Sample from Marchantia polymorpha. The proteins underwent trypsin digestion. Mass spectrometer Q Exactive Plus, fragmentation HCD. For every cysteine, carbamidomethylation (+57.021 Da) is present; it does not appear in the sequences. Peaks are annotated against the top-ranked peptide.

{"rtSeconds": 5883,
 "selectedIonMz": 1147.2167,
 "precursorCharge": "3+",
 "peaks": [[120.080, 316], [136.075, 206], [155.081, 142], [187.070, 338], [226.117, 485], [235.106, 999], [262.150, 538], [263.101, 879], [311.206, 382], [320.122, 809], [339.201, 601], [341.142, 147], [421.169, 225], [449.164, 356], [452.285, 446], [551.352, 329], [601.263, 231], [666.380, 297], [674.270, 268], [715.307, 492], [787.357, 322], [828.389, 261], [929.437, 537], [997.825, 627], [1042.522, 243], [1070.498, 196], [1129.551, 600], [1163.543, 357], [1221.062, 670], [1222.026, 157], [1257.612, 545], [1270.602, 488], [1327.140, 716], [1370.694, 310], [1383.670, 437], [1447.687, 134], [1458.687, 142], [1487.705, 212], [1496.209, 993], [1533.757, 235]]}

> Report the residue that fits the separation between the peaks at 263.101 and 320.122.
The gap amounts to 57.021; the matching residue is glycine (G) at residue mass 57.021.

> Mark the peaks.
262.150 [y2 +SR] | 601.263 [y5 +SHD] | 715.307 [y6 +N] | 828.389 [y7 +L] | 929.437 [y8 +T] | 1042.522 [y9 +L] | 1129.551 [y10 +S] | 1257.612 [y11 +Q] | 1370.694 [y12 +I] | 1533.757 [y13 +Y] | 1070.498 [y18(2+)] | 1163.543 [y20(2+) +SV] | 1221.062 [y21(2+) +D] | 1270.602 [y22(2+) +V] | 1327.140 [y23(2+) +L] | 1383.670 [y24(2+) +I] | 1447.687 [y26(2+) +GA] | 263.101 [b2 +DF] | 320.122 [b3 +G] | 449.164 [b4 +E] | 674.270 [b7 +PGA] | 787.357 [b8 +I] | 1487.705 [y27-NH3(2+)] | 235.106 [a2] | 421.169 [a4] | 155.081 [int. PG] | 187.070 [int. GE] | 226.117 [int. PGA] | 339.201 [int. PGAI] | 341.142 [int. GEPG] | 452.285 [int. PGAIL] | 551.352 [int. PGAILV] | 120.080 [immonium F] | 136.075 [immonium Y]

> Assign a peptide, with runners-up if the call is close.
DFGEPGAILVDSVNSEEFYIQSLTLNSHDSR (confidence 0.99)

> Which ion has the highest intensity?
It is a2 at m/z 235.106: the first 2 residues (DF), charge 1+, minus CO.